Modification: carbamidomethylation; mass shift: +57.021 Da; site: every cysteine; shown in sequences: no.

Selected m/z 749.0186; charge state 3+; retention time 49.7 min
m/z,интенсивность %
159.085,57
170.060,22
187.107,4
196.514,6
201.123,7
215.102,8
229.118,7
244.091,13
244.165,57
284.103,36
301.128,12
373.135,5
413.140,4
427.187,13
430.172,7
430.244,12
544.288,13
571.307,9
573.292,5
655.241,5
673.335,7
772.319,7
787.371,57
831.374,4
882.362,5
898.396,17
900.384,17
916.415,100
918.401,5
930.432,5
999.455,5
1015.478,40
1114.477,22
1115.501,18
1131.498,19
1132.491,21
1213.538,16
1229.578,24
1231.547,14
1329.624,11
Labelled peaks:
244.17,y2 +PK
430.24,y3 +W
544.29,y4 +N
673.34,y5 +E
787.37,y6 +N
916.42,y7 +E
1015.48,y8 +V
1229.58,y10 +DV
301.13,b2 +WN
430.17,b3 +E
1131.50,b9
1329.62,b11 +VV
898.40,y7-H2O
284.10,b2-NH3
1114.48,b9-NH3
1213.54,b10-NH3
187.11,internal-VD-CO
201.12,internal-EV-CO
215.10,internal-VD
229.12,internal-EV
244.09,internal-NE
373.14,internal-NEE
Proposed peptides:
* WNEETKEVDVVENENWPK (very high)
Theoretical neutral mass: 2244.0335 Da; Error: +0.2 ppm; Backbone bonds with an ion: 11 of 17; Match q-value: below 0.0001; Source protein: APP protein (app, Q50JB7); Residues: 168-185; Observed mass: 2244.034 Da; Order not shown by the fragments: W1-N2, E4-V8, P17-K18

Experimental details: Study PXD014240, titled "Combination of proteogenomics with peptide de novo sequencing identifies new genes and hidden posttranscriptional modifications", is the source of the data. Organism of origin: Sordaria macrospora. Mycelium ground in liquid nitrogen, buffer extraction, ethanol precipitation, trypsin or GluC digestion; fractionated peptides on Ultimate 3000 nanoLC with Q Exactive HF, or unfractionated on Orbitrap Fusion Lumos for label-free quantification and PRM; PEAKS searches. Recorded for this sample: strain: R19027 (wild type); genotype: wild type; genome: PRJNA391581; material: mycelium; time: 7 days; medium: BMM liquid medium; method: trypsin digestion, pH 8. Protein digestion was performed with trypsin.